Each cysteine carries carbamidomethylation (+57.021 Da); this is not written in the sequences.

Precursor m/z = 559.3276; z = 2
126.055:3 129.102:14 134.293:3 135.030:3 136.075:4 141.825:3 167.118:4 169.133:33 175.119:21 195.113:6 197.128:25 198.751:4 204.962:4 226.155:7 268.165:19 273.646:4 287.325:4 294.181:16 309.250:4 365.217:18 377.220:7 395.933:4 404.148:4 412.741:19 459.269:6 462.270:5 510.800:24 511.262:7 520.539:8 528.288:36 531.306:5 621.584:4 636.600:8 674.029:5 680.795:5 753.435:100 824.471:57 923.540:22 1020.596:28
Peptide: PPVAPKPQGAR
Estimated confidence: high
Molecular formula: C50H84N16O13 | Matched intensity: 82% | Cleavages seen: 7 of 10 | Neutral mass: 1116.641 Da | Specificity: one end was not made by the enzyme | Order taken from the database: P7-A10
Peak assignments:
126.055 3 ?
129.102 14 ?
134.293 3 ?
135.030 3 ?
136.075 4 ?
141.825 3 ?
167.118 4 a2
169.133 33 internal PV-CO
175.119 21 y1
195.113 6 b2
197.128 25 internal PV
198.751 4 ?
204.962 4 ?
226.155 7 internal PK
268.165 19 internal PVA
273.646 4 ?
287.325 4 ?
294.181 16 b3
309.250 4 ?
365.217 18 b4
377.220 7 y7^2
395.933 4 ?
404.148 4 ?
412.741 19 y8^2
459.269 6 ?
462.270 5 b5
510.800 24 y10^2
511.262 7 y5-NH3
520.539 8 ?
528.288 36 y5
531.306 5 ?
621.584 4 ?
636.600 8 ?
674.029 5 ?
680.795 5 ?
753.435 100 y7
824.471 57 y8
923.540 22 y9
1020.596 28 y10

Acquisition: Digestion of the proteins employed trypsin. What were the spectra measured on? Orbitrap Fusion.